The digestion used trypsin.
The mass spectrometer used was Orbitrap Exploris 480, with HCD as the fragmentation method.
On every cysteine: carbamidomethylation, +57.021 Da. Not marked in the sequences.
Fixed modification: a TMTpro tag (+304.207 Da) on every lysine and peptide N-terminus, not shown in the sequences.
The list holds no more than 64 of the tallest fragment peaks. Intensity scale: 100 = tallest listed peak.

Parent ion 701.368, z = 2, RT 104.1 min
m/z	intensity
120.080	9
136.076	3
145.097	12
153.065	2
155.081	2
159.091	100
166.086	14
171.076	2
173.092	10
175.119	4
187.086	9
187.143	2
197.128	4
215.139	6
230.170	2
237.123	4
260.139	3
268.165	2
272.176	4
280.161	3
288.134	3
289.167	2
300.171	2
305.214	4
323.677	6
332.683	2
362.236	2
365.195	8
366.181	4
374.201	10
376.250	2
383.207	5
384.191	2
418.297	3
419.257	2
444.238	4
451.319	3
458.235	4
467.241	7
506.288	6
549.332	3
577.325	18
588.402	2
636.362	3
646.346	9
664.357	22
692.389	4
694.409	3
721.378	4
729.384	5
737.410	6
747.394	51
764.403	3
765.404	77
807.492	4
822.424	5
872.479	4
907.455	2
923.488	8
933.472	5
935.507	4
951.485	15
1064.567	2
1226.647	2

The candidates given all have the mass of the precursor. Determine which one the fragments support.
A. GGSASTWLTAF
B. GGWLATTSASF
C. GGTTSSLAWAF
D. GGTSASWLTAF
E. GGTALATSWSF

The peptide is GGSASTWLTAF (A).

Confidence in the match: 0.99
Annotation: 159.09 (imm W) | 765.40 (b(6)) | 747.39 (b(6)-H2O) | 664.36 (b(5)) | 577.33 (b(4)) | 951.49 (b(7)) | 166.09 (y(1)) | 145.10 (internal TA-CO) | 173.09 (internal TA) | 646.35 (b(5)-H2O) | 120.08 (imm F) | 923.49 (a(7)) | 737.41 (a(6)) | 215.14 (internal LT) | 506.29 (b(3)) | 933.47 (b(7)-H2O) | 237.12 (y(2)) | 197.13 (internal LT-H2O) | 305.21 (intact tag) | 272.18 (internal WL-CO) | 260.14 (internal TW-CO) | 549.33 (a(4)) | 636.36 (a(5)) | 288.13 (internal TW) | 187.14 (internal LT-CO) | 300.17 (internal WL) | 419.26 (b(2)) | 155.08 (internal TA-H2O) | 1064.57 (b(8)) | 362.24 (b(1))